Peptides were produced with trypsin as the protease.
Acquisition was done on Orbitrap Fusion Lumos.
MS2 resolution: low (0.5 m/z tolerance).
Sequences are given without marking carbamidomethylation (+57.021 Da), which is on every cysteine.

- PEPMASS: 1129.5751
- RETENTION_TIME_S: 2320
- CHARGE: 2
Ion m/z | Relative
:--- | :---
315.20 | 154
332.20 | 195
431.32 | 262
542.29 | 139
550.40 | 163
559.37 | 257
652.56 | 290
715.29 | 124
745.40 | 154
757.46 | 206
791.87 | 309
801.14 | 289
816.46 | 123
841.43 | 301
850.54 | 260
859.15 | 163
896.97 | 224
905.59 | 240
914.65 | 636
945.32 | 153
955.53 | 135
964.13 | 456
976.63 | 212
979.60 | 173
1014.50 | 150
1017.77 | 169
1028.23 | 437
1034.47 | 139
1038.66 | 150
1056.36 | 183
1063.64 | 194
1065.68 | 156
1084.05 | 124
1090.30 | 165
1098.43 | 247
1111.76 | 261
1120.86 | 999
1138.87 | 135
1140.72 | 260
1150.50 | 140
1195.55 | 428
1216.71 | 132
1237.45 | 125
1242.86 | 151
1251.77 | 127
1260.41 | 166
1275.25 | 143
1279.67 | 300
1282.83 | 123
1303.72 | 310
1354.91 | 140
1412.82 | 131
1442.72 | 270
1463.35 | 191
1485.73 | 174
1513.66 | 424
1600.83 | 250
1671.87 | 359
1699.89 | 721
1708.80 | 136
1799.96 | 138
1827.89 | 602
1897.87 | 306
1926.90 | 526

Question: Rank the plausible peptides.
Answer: RPAPKPEEASSEYASVQVQGK (confidence 99%)

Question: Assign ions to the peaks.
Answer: 315.20 = y(3)-NH3; 332.20 = y(3); 431.32 = y(4); 542.29 = y(5)-NH3; 550.40 = b(5); 559.37 = y(5); 745.40 = y(7); 757.46 = b(14)(2+); 801.14 = b(15)(2+); 816.46 = y(8); 850.54 = b(16)(2+); 905.59 = b(8); 914.65 = b(17)(2+); 964.13 = b(18)(2+); 976.63 = b(9); 979.60 = y(9); 1028.23 = b(19)(2+); 1063.64 = b(10); 1120.86 = prec-H2O(2+); 1150.50 = b(11); 1195.55 = y(11); 1279.67 = b(12); 1442.72 = b(13); 1485.73 = a(14); 1513.66 = b(14); 1600.83 = b(15); 1671.87 = a(16); 1699.89 = b(16); 1708.80 = y(16); 1799.96 = a(17); 1827.89 = b(17); 1926.90 = b(18)